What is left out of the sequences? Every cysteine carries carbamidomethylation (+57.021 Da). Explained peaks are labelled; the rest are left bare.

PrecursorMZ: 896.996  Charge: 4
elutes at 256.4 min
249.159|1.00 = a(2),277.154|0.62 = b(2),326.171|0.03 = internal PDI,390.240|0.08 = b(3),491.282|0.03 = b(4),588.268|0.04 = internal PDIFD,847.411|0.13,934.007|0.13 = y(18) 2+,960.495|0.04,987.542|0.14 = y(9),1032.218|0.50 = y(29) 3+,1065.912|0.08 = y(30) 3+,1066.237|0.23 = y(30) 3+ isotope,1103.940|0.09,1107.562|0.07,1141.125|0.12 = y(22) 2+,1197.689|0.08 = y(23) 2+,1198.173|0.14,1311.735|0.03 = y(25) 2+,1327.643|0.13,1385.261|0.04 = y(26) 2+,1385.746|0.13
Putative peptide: YILTPDIFDIIANTKPGKGGEIQITDALLQQAK, probability 90%
Modifications: none; Chemical formula: C163H266N40O50; Monoisotopic mass: 3583.9501 Da; Explained intensity: 81%; Precursor neutral mass: 3583.955 Da; Stretches of unproven order: Y1-I2, P5-I7, D9-I10, A12-K15, P16-I24, T25-K33

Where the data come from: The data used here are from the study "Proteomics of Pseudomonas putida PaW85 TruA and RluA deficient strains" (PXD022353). Source organism: Pseudomonas putida KT2440. Conditions of this sample: strain: PaW85 (KT2440 isogenic); material: whole cells; genotype: rluA deletion; medium: M9 glucose + casamino acids; time: mid-log phase. Protein cleavage by trypsin. MS instrument: LTQ Orbitrap XL.